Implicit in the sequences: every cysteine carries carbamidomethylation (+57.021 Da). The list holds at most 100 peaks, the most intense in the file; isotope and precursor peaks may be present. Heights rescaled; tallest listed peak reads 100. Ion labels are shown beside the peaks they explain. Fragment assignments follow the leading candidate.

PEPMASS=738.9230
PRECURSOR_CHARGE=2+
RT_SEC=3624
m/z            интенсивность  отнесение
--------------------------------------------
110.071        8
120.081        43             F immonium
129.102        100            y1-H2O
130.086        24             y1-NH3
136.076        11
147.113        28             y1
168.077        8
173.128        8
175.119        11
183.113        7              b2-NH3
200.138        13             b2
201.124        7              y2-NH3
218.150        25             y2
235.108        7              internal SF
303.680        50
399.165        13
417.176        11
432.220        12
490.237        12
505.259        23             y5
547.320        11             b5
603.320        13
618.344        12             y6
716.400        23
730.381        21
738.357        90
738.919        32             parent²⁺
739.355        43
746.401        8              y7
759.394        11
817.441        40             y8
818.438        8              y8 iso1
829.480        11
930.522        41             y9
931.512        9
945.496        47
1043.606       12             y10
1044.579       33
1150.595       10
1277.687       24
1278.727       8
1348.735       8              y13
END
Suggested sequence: KASFLLAQLGTEAK (99%)
Mods: none; Monoisotopic mass: 1475.8348 Da; Precursor error: -2.3 ppm; Bonds covered: 10 of 13; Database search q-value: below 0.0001; Precursor neutral mass: 1475.831 Da; Residues whose order the peaks leave open: S3-F4, G10-E12

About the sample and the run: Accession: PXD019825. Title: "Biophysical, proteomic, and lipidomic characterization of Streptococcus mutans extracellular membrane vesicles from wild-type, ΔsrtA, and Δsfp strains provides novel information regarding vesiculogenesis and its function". The sample was taken from Streptococcus mutans serotype C. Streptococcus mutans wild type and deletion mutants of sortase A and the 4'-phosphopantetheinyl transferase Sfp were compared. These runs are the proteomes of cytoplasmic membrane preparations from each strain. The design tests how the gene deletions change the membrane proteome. Experimental condition: material: cytoplasmic membrane; medium: Terleckyj defined medium; genotype: wild type. The enzyme used for digestion was trypsin. MS used: Q Exactive HF.